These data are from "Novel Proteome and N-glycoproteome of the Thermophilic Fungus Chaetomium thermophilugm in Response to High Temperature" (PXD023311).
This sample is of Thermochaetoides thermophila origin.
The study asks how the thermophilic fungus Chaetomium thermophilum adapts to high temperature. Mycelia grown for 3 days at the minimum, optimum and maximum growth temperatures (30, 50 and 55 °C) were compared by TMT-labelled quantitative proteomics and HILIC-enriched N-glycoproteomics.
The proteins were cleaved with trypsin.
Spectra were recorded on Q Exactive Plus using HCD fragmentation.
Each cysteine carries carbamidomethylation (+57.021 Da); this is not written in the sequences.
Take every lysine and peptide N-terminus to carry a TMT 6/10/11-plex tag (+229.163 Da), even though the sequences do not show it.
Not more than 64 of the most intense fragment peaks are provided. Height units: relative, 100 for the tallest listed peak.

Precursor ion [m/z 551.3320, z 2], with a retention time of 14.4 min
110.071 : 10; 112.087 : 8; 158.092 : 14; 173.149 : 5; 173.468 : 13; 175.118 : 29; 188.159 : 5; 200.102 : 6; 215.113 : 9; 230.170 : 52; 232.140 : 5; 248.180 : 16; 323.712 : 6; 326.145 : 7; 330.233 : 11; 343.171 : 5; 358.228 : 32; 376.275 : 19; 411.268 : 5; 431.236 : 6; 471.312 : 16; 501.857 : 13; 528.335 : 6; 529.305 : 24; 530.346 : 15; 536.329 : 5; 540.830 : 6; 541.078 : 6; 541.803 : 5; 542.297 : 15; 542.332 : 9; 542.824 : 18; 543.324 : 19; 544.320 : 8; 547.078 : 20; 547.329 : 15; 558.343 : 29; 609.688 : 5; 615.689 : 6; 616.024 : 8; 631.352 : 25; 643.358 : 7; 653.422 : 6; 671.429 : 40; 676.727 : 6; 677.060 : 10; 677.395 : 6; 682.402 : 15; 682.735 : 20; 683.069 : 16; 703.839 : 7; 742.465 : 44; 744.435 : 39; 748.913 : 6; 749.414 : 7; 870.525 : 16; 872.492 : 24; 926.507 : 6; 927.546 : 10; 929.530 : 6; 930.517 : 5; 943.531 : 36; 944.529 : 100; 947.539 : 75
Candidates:
#1 QLSLAQGR, high, 99%
Modified residues: only the fixed ones | Formula: C44[13C]4H85N14[15N]O14 | Explained intensity: 45% | Cleavages seen: 7 of 7 | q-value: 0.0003 | From protein: DNA mismatch repair protein HSM3 N-terminal domain-containing protein (CTHT_0032000, G0S4X4) | Residues: 226-233 | Precursor neutral mass: 1100.649 Da | Order taken from the database: none
Fragment assignments:
| m/z | ion |
|---|---|
| 175.12 | y1 |
| 232.14 | y2 |
| 431.24 | y4 |
| 544.32 | y5 |
| 631.35 | y6 |
| 744.44 | y7 |
| 358.23 | b1 |
| 471.31 | b2 |
| 558.34 | b3 |
| 671.43 | b4 |
| 742.47 | b5 |
| 870.53 | b6 |
| 927.55 | b7 |
| 158.09 | y1-NH3 |
| 215.11 | y2-NH3 |
| 343.17 | y3-NH3 |
| 653.42 | b4-H2O |
| 330.23 | a1 |
| 530.35 | a3 |
| 542.33 | prec-H2O²⁺ |
| 542.82 | prec-NH3²⁺ |
| 112.09 | immonium R-NH3 |
| 230.17 | whole tag |
| 543.32 | prec-NH3²⁺ 13C |